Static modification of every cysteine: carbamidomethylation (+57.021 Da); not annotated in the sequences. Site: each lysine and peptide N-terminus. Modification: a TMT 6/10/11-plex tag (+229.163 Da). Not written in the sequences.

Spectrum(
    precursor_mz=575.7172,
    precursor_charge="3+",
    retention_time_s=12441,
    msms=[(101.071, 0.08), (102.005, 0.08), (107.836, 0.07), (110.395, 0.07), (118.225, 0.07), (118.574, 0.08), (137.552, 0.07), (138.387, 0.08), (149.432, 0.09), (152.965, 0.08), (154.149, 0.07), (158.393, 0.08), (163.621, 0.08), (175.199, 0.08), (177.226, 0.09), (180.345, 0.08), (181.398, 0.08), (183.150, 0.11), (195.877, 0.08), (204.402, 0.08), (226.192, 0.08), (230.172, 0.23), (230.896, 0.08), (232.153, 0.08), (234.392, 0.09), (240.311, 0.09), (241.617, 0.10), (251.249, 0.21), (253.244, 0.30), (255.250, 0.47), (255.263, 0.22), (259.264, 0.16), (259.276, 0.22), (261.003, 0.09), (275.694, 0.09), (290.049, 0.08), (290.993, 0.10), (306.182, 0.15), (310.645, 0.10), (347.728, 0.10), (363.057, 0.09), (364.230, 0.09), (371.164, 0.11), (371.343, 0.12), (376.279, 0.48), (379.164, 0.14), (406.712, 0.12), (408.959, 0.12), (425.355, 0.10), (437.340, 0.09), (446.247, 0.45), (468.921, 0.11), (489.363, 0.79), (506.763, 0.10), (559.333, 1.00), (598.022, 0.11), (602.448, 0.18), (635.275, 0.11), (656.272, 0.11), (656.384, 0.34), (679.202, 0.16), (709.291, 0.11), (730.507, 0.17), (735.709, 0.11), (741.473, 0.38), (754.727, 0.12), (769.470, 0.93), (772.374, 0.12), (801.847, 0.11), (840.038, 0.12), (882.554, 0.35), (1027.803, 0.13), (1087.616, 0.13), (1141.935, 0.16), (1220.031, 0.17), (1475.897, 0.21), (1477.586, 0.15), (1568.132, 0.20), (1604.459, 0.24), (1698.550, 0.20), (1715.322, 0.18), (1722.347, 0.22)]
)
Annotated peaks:
mz,ion
559.333,b3
769.470,b5
489.363,y2
376.279,y1
446.247,b2
741.473,a5
882.554,b6
656.384,b4
230.172,cleaved tag
602.448,y3
730.507,y4
101.071,immonium Q
Proposed peptides:
- TDLPLLLQLLK - high, 99%
Elemental formula: C76[13C]8H147N15[15N]2O20 | Theoretical neutral mass: 1724.1217 Da | Intensity explained: 38% | Bond coverage: 9 of 10 | Protein match: Saposin (MGAL_10B011361, A0A8B6D0W8) | Protein positions: 115-125 | Precursor neutral mass: 1724.130 Da | Residues the ladder does not order: T1-D2

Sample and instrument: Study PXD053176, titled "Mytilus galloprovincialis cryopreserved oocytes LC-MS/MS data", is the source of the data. The specimen is from Mytilus galloprovincialis. Experimental condition: material: oocytes; multiplexed conditions: seawater control, DMSO 1.5 M, ethylene glycol 1.5 M, each cryoprotectant with flash freezing or monitored slow freezing; fraction: 8. Protease for the digest: trypsin. The instrument used was LTQ Orbitrap Elite.